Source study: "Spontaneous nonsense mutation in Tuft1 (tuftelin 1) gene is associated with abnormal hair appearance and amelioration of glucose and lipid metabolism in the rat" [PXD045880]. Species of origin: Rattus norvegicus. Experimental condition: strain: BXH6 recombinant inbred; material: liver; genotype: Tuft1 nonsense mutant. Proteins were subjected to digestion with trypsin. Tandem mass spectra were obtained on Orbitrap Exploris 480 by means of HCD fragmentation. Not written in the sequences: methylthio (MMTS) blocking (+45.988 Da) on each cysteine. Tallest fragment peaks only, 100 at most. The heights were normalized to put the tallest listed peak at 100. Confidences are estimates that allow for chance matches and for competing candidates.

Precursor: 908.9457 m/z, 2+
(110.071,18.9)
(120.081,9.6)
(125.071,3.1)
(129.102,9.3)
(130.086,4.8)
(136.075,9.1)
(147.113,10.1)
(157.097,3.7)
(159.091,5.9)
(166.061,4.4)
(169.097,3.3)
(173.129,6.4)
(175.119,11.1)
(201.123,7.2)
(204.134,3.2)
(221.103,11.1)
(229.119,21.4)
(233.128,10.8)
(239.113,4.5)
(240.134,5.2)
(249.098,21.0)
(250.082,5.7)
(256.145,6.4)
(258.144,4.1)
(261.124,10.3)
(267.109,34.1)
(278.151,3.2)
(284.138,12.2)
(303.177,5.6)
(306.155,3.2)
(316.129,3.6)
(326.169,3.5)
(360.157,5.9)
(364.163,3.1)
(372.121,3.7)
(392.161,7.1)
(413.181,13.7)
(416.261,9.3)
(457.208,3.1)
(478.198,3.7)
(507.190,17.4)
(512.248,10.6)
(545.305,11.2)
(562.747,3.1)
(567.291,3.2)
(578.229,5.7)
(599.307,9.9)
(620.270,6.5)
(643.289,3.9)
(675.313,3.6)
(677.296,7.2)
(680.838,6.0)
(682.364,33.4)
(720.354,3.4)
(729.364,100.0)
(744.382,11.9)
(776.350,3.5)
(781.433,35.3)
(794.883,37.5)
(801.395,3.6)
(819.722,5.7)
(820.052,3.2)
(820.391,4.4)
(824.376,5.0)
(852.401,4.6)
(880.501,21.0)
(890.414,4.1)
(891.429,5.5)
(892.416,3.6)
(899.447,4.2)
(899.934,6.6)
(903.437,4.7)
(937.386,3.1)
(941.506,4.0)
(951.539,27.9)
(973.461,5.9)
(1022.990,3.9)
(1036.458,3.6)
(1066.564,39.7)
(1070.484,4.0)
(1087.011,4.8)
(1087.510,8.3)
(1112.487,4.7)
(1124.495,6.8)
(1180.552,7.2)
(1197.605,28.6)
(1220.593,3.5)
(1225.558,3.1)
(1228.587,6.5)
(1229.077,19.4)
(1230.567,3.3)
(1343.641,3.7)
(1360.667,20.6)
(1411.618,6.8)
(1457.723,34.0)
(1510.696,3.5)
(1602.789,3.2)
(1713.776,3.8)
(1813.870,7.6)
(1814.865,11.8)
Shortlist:
  LDMPYMDAVVHEIQR 99%
PTMs: none
Molecular formula: C79H125N21O24S2
Cleavages seen: 14 of 14
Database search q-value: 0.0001
Protein: Cytochrome P450 2E1 (Cyp2e1, P05182)
Observed mass: 1815.877 Da
Order not shown by the fragments: none
Explained peaks: y12^2+ at 729.364 | y9 at 1066.564 | y13^2+ at 794.883 | y6 at 781.433 | int(HE) at 267.109 | y12 at 1457.723 | y5 at 682.364 | y10 at 1197.605 | y8 at 951.539 | b2 at 229.119 | y7 at 880.501 | int(HE-H2O) at 249.098 | y11 at 1360.667 | H immonium at 110.071 | int(DMPY) at 507.190 | y4 at 545.305 | y1 at 175.119 | int(PY-CO) at 233.128 | int(PY) at 261.124 | y10^2+ at 599.307 | y3 at 416.261 | Y immonium at 136.075 | a2 at 201.123 | int(PYMDAV) at 677.296 | int(MPY) at 392.161 | precursor-H2O^2+ at 899.934 | b5 at 620.270 | y11^2+ at 680.838 | b3 at 360.157 | int(PYMDA) at 578.229 | y2 at 303.177 | y14^2+ at 852.401 | int(HE-CO) at 239.113 | y11-NH3 at 1343.641 | b9 at 1036.458 | y12-H2O^2+ at 720.354 | b8 at 937.386 | b4 at 457.208